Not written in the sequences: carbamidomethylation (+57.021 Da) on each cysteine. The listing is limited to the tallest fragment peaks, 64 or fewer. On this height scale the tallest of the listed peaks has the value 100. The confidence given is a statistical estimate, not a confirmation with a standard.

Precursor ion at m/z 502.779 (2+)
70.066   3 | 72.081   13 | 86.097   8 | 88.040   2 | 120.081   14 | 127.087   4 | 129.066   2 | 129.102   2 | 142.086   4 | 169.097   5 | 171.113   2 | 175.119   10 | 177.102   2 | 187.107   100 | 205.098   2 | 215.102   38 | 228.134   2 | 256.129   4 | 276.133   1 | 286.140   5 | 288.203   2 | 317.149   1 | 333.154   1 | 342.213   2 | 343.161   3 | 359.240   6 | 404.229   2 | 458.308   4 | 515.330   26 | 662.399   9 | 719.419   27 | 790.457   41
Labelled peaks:
y1 +R 175.119
y2 +L 288.203
y3 +A 359.240
y4 +V 458.308
y5 +G 515.330
y6 +F 662.399
y7 +G 719.419
y8 +A 790.457
b2 +DV 215.102
b3 +A 286.140
b4 +G 343.161
y3-NH3 342.213
a1 88.040
a2 187.107
internal AG 129.066
internal VA 171.113
internal GF-CO 177.102
internal GF 205.098
internal VAG 228.134
internal AGF 276.133
internal AGFG 333.154
immonium V 72.081
immonium L/I 86.097
immonium F 120.081
Proposed sequence: DVAGFGVALR
Assignment confidence: confident, 99%
PTMs: none
Intensity explained: 92%
Measured neutral mass: 1003.543 Da
Order taken from the database: D1-V2

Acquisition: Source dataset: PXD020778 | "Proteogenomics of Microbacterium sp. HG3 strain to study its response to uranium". Sample source (organism): Microbacterium sp. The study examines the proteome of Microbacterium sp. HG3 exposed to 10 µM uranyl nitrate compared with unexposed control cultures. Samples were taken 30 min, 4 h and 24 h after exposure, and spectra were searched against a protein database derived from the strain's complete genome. Experimental condition: strain: HG3. The protease here was trypsin. The data come from Q Exactive HF.